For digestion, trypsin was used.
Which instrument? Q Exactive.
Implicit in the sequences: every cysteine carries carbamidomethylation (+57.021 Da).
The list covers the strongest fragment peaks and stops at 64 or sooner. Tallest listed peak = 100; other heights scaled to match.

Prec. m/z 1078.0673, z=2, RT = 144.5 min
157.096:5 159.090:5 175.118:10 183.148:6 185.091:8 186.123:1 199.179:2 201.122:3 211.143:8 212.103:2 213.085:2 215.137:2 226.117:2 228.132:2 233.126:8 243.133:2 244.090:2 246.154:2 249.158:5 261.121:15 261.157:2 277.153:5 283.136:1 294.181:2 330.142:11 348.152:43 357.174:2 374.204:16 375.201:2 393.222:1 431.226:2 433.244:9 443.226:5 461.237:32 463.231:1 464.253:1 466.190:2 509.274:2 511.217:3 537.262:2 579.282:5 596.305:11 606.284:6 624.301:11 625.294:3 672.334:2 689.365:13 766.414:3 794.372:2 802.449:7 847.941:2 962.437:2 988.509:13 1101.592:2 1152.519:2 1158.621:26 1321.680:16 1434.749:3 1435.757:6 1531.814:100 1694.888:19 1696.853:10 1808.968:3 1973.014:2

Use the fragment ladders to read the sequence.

The precursor ion at m/z 1078.0673 carries charge 2+, so its neutral mass is 2154.120 Da.

From a start of water plus a proton (19.018), the y ions read from the C-terminal end:
y1 175.118: +156.100 = R
y2 246.154: +71.036 = A
y3 393.222: +147.068 = F
y4 464.253: +71.031 = A
y6 689.365: +225.112 = a gap, perhaps P + Q
y7 802.449: +113.084 = L/I
y? 988.509: +186.060 = a gap, perhaps W, or A + D, or E + G
y? 1101.592: +113.083 = L/I
y? 1158.621: +57.029 = G
y? 1321.680: +163.059 = Y
y? 1434.749: +113.069 = L/I
y? 1531.814: +97.065 = P
y? 1694.888: +163.074 = Y
Remaining mass between the last y ion and MH+: 460.24 = a gap (residues unknown)

b ladder (N-terminus first), start = proton (1.007):
b2 185.091: +184.084 = a gap, perhaps P + S
b3 348.152: +163.061 = Y
b4 461.237: +113.085 = L/I
b5 624.301: +163.064 = Y

Sequence with mass gaps: {184.084}YLYPLYGL{186.060}L{225.112}AFAR. Leu and Ile weigh the same, so both are written L.

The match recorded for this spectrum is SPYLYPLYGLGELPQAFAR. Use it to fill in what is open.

SP accounts for the 184.084 gap (calc. 184.085).
GE accounts for the 186.060 gap (calc. 186.064).
PQ accounts for the 225.112 gap (calc. 225.111).
Peptide mass: 2154.115 Da (calculated).

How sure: firm, 98%
Peaks accounted for: 157.096 is a2, 175.118 is y1, 183.148 is PL-CO internal, 185.091 is b2, 211.143 is PL internal, 215.137 is EL-CO internal, 226.117 is PQ internal, 228.132 is GLG internal, 233.126 is PY-CO internal, 243.133 is EL internal, 246.154 is y2, 249.158 is YL-CO internal, 261.121 is PY internal, 277.153 is YL internal, 330.142 is b3-H2O, 348.152 is b3, 357.174 is GLGE internal, 374.204 is PYL internal, 393.222 is y3, 431.226 is PLYG internal, 433.244 is a4, 443.226 is b4-H2O, 461.237 is b4, 464.253 is y4, 596.305 is a5, 606.284 is b5-H2O, 624.301 is b5, 672.334 is y6-NH3, 689.365 is y6, 766.414 is y14^2, 802.449 is y7, 847.941 is y15^2, 988.509 is y9, 1101.592 is y10, 1158.621 is y11, 1321.680 is y12, 1434.749 is y13, 1531.814 is y14, 1694.888 is y15